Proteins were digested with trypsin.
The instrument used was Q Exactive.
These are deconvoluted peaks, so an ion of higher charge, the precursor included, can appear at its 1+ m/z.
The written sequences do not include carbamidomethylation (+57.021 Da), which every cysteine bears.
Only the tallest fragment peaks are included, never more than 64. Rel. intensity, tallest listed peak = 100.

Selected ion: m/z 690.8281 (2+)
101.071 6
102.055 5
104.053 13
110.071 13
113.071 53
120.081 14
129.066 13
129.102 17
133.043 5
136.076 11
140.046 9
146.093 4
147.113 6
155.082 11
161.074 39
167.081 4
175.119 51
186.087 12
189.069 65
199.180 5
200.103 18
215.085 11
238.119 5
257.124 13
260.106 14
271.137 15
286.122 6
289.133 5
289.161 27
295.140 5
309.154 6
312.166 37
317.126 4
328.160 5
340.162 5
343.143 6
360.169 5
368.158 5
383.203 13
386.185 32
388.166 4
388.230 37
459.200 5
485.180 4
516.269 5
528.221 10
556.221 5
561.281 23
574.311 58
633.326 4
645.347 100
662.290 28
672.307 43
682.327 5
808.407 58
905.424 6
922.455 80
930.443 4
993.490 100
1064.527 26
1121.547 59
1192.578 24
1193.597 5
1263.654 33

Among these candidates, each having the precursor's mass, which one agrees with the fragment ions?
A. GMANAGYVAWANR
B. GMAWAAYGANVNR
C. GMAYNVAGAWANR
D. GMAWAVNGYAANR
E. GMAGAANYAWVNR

GMAGAANYAWVNR, listed as E.

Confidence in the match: 99%
Fragment assignments: 101.07 internal-AG-CO | 104.05 immonium M | 129.07 internal-AG | 136.08 immonium Y | 161.07 a2 | 175.12 y1 | 186.09 internal-AN | 189.07 b2 | 200.10 internal-AGA | 257.12 internal-AAN | 260.11 b3 | 271.14 internal-AGAA | 289.13 a4 | 289.16 y2 | 317.13 b4 | 360.17 a5 | 388.17 b5 | 388.23 y3 | 459.20 b6 | 556.22 b7-NH3 | 561.28 y10(2+) | 574.31 y4 | 645.35 y5 | 808.41 y6 | 905.42 y7-NH3 | 922.46 y7 | 993.49 y8 | 1064.53 y9 | 1121.55 y10 | 1192.58 y11